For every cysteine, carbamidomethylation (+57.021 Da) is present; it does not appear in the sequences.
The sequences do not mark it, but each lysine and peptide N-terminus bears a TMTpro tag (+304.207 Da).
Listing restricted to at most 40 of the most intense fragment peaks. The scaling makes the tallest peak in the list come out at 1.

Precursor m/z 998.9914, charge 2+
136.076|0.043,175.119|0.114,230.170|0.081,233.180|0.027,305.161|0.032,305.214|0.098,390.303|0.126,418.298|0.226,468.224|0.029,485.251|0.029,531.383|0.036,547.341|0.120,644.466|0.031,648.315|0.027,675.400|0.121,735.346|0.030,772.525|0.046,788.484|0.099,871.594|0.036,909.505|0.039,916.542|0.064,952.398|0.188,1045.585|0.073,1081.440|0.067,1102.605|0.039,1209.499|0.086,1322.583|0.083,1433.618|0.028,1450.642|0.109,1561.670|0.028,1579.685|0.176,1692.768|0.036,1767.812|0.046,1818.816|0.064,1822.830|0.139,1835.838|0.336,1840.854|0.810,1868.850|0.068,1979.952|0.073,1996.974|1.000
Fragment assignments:
- 175.119: y_1
- 485.251: y_3
- 648.315: y_4
- 735.346: y_5
- 952.398: y_7
- 1081.440: y_8
- 1209.499: y_9
- 1322.583: y_10
- 1450.642: y_11
- 1579.685: y_12
- 418.298: b_1
- 547.341: b_2
- 675.400: b_3
- 788.484: b_4
- 916.542: b_5
- 1045.585: b_6
- 1102.605: b_7
- 305.161: y_2-NH3
- 468.224: y_3-NH3
- 1433.618: y_11-NH3
- 1561.670: y_12-H2O
- 390.303: a_1
- 1996.974: precursor
- 136.076: imm(Y)
- 305.214: cleaved tag
Peptide matches:
  IEQLQEGCSYYFR, 99%
Monoisotopic mass: 1995.9685 Da | Precursor error: -0.1 ppm | Intensity explained: 62% | Bond coverage: 11 of 12 | Taxon: Python bivittatus | Measured neutral mass: 1995.968 Da

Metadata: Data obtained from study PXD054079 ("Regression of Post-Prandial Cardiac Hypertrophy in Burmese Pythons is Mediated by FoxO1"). Sample from Python bivittatus. Proteins were digested with trypsin. Data acquired on Q Exactive HF-X. The peak lists were processed by MaxQuant, which moves fragments of known charge to their 1+ m/z.